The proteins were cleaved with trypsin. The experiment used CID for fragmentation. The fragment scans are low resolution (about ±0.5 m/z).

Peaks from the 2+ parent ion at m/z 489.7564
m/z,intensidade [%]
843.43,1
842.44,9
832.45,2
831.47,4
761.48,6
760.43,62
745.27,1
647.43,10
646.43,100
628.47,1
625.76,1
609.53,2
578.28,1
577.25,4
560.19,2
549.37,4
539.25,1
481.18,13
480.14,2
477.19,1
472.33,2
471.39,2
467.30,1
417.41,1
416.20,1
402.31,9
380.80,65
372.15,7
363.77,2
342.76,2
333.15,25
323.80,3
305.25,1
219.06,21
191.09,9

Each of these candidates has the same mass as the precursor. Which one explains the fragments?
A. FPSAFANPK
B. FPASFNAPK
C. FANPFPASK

C, sequence FANPFPASK. In terms of matched b and y ions, the counts are 5 for A, 3 for B and 13 for C.

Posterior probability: 99%
Annotated peaks: 191.09 = a2, 219.06 = b2, 323.80 = y6 2+, 333.15 = b3, 380.80 = y7 2+, 402.31 = y4, 549.37 = y5, 560.19 = b5-NH3, 577.25 = b5, 578.28 = b5 13C, 646.43 = y6, 647.43 = y6 13C, 760.43 = y7, 761.48 = y7 13C, 831.47 = y8